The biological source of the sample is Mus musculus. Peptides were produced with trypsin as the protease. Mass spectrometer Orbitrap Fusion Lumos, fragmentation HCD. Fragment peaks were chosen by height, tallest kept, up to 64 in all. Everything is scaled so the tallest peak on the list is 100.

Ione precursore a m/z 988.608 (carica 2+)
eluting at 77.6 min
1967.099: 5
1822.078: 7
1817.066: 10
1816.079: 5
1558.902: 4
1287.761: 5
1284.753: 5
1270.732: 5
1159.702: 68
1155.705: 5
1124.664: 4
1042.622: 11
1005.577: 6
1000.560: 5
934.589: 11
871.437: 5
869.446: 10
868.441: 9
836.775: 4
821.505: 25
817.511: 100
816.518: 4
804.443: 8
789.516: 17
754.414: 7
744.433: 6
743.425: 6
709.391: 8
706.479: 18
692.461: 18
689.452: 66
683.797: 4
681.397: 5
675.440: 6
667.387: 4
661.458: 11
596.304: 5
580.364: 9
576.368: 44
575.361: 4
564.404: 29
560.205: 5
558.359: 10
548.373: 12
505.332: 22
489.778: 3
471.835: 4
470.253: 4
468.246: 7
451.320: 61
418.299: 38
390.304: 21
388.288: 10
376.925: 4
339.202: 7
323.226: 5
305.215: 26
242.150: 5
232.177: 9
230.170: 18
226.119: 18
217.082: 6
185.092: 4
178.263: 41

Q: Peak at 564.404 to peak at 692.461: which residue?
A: Between the peaks lies a gap of 128.057, matching glutamine (Q), for which the residue mass is 128.059.

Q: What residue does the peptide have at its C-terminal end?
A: That is lysine (K).

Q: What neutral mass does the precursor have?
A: A neutral mass of 1975.201 Da follows from (m/z − 1.00728) × 2.

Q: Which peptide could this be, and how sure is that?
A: (tmtpro)-LSALQPQIEQLK(tmtpro), probability 99%

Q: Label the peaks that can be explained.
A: 451.320 (y1), 564.404 (y2), 692.461 (y3), 821.505 (y4), 934.589 (y5), 1159.702 (y7), 1287.761 (y8), 1558.902 (y11), 418.299 (b1), 505.332 (b2), 576.368 (b3), 689.452 (b4), 817.511 (b5), 1042.622 (b7), 1155.705 (b8), 1284.753 (b9), 675.440 (y3-NH3), 1270.732 (y8-NH3), 558.359 (b3-H2O), 390.304 (a1), 548.373 (a3), 661.458 (a4), 789.516 (a5), 226.119 (int(QP)), 242.150 (int(LQ)), 339.202 (int(LQP)), 468.246 (int(PQIE)), 596.304 (int(PQIEQ)), 709.391 (int(PQIEQL)), 305.215 (whole tag)

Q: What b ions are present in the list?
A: b1, b2, b3, b4, b5, b7, b8 and b9.

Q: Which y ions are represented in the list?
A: y1, y2, y3, y4, y5, y7, y8 and y11.

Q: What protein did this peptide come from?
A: Dystrophin (Dmd, P11531), residues 882 to 893.

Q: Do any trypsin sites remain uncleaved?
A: No, none.